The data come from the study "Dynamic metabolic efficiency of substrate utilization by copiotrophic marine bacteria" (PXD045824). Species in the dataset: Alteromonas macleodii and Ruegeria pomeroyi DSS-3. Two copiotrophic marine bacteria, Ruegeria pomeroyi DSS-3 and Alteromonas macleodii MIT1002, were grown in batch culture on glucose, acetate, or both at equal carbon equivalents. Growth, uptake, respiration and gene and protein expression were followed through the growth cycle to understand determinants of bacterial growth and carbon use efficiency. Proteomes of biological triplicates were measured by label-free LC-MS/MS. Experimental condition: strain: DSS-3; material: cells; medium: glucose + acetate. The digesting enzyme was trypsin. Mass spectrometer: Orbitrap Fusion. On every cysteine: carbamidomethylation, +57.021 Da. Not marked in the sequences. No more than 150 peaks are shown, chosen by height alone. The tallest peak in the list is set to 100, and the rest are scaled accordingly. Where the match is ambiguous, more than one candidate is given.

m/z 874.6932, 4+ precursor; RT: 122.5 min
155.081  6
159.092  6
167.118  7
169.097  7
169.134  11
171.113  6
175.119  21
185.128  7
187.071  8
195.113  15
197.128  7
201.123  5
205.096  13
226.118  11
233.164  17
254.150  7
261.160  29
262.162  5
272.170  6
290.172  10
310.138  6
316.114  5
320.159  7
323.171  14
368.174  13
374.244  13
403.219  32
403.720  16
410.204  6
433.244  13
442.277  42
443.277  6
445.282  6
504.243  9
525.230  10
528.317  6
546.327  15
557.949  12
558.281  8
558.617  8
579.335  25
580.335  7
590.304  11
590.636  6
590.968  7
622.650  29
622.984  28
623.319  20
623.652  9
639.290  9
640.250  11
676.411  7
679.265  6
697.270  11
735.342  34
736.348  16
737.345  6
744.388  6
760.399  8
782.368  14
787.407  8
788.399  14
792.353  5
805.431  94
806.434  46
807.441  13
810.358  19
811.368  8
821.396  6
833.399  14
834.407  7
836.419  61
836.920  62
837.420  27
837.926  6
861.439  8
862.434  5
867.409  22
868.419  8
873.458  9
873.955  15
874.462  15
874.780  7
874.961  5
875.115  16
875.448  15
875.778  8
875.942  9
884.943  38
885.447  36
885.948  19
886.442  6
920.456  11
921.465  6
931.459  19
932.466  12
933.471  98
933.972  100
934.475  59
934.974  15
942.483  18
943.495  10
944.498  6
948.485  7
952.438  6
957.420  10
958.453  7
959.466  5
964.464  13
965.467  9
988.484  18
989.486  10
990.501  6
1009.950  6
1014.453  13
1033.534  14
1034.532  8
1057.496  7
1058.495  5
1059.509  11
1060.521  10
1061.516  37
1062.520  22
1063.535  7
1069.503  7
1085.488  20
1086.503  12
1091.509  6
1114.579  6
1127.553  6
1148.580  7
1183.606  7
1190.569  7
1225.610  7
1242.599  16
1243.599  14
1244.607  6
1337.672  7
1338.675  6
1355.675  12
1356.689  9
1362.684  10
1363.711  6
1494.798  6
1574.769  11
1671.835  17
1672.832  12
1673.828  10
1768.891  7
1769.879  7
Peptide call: FLLATPPQSDDGLFGAPPPPDTLDIDPEHPVAR, near certain
PTMs: none | Formula: C159H239N39O50 | Precursor error: +2.3 ppm | Intensity explained: 64%
Ions assigned:
m/z 175.119: y1
m/z 442.277: y4
m/z 579.335: y5
m/z 290.172: y5 2+
m/z 805.431: y7
m/z 403.219: y7 2+
m/z 920.456: y8
m/z 1033.534: y9
m/z 1148.580: y10
m/z 1574.769: y14
m/z 1671.835: y15
m/z 836.419: y15 2+
m/z 557.949: y15 3+
m/z 1768.891: y16
m/z 884.943: y16 2+
m/z 590.304: y16 3+
m/z 933.471: y17 2+
m/z 622.650: y17 3+
m/z 837.926: y32 4+
m/z 261.160: b2
m/z 374.244: b3
m/z 445.282: b4
m/z 546.327: b5
m/z 1242.599: b12
m/z 1355.675: b13
m/z 788.399: y7-NH3
m/z 528.317: b5-H2O
m/z 1337.672: b13-H2O
m/z 233.164: a2
m/z 167.118: int. PP-CO
m/z 169.097: int. AP
m/z 169.134: int. PV-CO
m/z 171.113: int. GL
m/z 185.128: int. LA
m/z 195.113: int. PP
m/z 197.128: int. PV
m/z 205.096: int. FG
m/z 226.118: int. PQ
m/z 310.138: int. PPD
m/z 323.171: int. PPQ
m/z 410.204: int. PPQS
m/z 504.243: int. PPPPD
m/z 525.230: int. PPQSD
m/z 262.162: b2 13C
m/z 403.720: y7 2+ 13C
m/z 443.277: y4 13C
m/z 558.281: y15 3+ 13C
m/z 558.617: y15 3+ 13C2
m/z 580.335: y5 13C
m/z 590.636: y16 3+ 13C
m/z 590.968: y16 3+ 13C2
m/z 622.984: y17 3+ 13C
m/z 623.319: y17 3+ 13C2
m/z 623.652: y17 3+ 13C3
m/z 806.434: y7 13C
m/z 807.441: y7 13C2
m/z 836.920: y15 2+ 13C
m/z 837.420: y15 2+ 13C2
m/z 885.447: y16 2+ 13C
m/z 885.948: y16 2+ 13C2
m/z 886.442: y16 2+ 13C3
m/z 921.465: y8 13C
m/z 933.972: y17 2+ 13C
m/z 934.475: y17 2+ 13C2
m/z 934.974: y17 2+ 13C3
m/z 1034.532: y9 13C
m/z 1243.599: b12 13C
m/z 1244.607: b12 13C2
m/z 1338.675: b13-H2O 13C
m/z 1356.689: b13 13C
m/z 1672.832: y15 13C
m/z 1673.828: y15 13C2